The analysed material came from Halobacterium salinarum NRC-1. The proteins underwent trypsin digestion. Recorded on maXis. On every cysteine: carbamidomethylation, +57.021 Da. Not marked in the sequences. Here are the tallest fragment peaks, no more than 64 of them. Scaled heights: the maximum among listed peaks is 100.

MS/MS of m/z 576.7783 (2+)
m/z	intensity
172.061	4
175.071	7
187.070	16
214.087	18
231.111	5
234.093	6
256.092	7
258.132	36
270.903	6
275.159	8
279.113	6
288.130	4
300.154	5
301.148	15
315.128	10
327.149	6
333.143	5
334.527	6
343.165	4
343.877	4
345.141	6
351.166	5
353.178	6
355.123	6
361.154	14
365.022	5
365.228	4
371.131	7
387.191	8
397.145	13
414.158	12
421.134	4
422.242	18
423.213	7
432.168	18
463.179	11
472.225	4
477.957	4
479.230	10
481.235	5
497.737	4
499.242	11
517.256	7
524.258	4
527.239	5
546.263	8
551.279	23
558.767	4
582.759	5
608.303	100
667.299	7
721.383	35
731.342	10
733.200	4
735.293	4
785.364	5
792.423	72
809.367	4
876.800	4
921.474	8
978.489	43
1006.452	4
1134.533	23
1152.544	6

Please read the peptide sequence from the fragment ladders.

The precursor at m/z 576.7783 with charge 2+ has a neutral mass of 1151.542 Da.

The y-ion series, read from the C-terminus, with a start of 19.018 (water plus a proton):
y? 422.242: +403.224 = a stretch of undetermined residues
y? 551.279: +129.037 = E
y? 608.303: +57.024 = G
y? 721.383: +113.080 = L/I
y? 792.423: +71.040 = A
y? 921.474: +129.051 = E
y? 978.489: +57.015 = G
Delta mass, final y ion to intact peptide (MH+): 174.06 = a mass that would fit S + S

Take a proton (1.007) as the start and read the b series from the N-terminus:
b2 175.071: +174.064 = a mass that would fit S + S
b? 432.168: +257.097 = possibly A + W, or C(+57.02) + P, or E + Q (order not shown)
b? 1006.452: +574.284 = a stretch of undetermined residues
Step from the last b ion to MH+ less water: 128.09 = K

Given the precursor mass, the b ion at 1006.452 and the y ion at 422.242 break bonds that are 275.14 apart: possibly F + Q, or K + M(+15.99) (order not shown)

These steps get as far as [174.064 Da]GEALGE[275.14 Da]K, leaving the gaps open. Read L as L or I.

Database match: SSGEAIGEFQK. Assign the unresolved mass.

174.064 = SS (calculated 174.064)
275.14 = FQ (calculated 275.127)
The whole peptide comes to 1151.546 Da, against 1151.542 measured.

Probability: 99%
Interpreted peaks:
* 422.24 = y3
* 551.28 = y4
* 608.30 = y5
* 721.38 = y6
* 792.42 = y7
* 921.47 = y8
* 978.49 = y9
* 175.07 = b2
* 432.17 = b5
* 1006.45 = b10
* 481.24 = y9-NH3++
* 524.26 = y10-H2O++
* 414.16 = b5-H2O
* 527.24 = b6-H2O
* 1152.54 = parent
* 187.07 = int. GE
* 300.15 = int. IGE
* 345.14 = int. SGEA